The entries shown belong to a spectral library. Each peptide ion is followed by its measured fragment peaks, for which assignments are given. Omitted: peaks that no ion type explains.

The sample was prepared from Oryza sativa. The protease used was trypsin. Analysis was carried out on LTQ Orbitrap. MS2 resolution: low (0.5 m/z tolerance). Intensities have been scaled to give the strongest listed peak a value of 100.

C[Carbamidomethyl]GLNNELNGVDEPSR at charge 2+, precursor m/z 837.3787
331.27  11 = b3 / 359.39  75 = y3 / 488.37  65 = y4 / 603.35  100 = y5 / 671.29  37 = b6-NH3
729.11  9 = y13^2 / 759.34  52 = y7 / 784.26  26 = b7-NH3 / 801.57  9 = b7 / 828.33  36 = p-H2O^2
873.50  71 = y8 / 915.27  9 = b8 / 986.59  49 = y9 / 1054.49  17 = b10-NH3 / 1115.68  20 = y10
1186.30  55 = b11 / 1297.61  12 = b12-H2O / 1315.58  30 = b12 / 1343.41  20 = y12
Conf.: 99%

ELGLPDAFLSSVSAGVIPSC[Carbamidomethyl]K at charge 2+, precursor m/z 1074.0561
491.24  100 = y4 / 586.46  7 = y5-H2O / 604.41  39 = y5 / 760.47  28 = y7 / 825.27  9 = b8-H2O
831.50  11 = y8 / 867.92  28 = y17^2 / 918.45  29 = y9 / 919.58  7 = y9 isotope / 938.31  7 = b9-H2O
956.39  10 = b9 / 1017.35  9 = y10 / 1104.45  16 = y11 / 1191.58  27 = y12 / 1192.65  11 = y12 isotope
1211.47  12 = b12-H2O / 1229.63  9 = b12 / 1304.59  19 = y13 / 1305.58  7 = y13 isotope / 1387.39  7 = b14
1451.63  13 = y14 / 1452.79  12 = y14 isotope / 1525.57  22 = b16-H2O / 1526.41  11 = b16-H2O isotope / 1543.62  24 = b16
1544.49  9 = b16 isotope / 1637.97  7 = y16 / 1638.69  26 = b17-H2O / 1639.57  18 = b17-H2O isotope / 1656.64  84 = b17
1657.65  55 = b17 isotope / 1734.64  25 = y17 / 1735.65  18 = y17 isotope
Conf.: 99%

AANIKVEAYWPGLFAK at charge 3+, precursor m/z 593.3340
316.79  25 = y6^2 / 370.07  2 = b4 / 409.82  13 = y7^2 / 480.79  10 = b9^2 / 491.14  2 = y8^2
535.35  6 = y5 / 573.83  84 = b10^2 / 622.28  3 = b11^2 / 632.30  100 = y6 / 633.39  4 = y6 isotope
704.73  3 = y12^2 / 707.31  2 = b13^2 / 726.16  3 = b7 / 761.49  2 = y13^2 / 780.75  5 = b14^2
797.30  7 = b8 / 816.30  5 = b15^2 / 818.48  28 = y7 or y14^2 / 960.37  34 = b9 / 961.55  3 = b9 isotope
1146.43  21 = b10
Conf.: 99%

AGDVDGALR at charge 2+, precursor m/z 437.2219
175.21  4 = y1 / 244.14  14 = b3 / 288.28  11 = y2 / 343.05  31 = b4 / 359.25  5 = y3
373.23  5 = y7^2 / 416.32  39 = y4 / 428.19  26 = p-H2O^2 / 458.26  16 = b5 / 531.30  100 = y5
532.39  2 = y5 isotope / 586.24  5 = b7 / 630.43  22 = y6 / 699.22  5 = b8 / 745.42  14 = y7
802.41  5 = y8
Conf.: 99%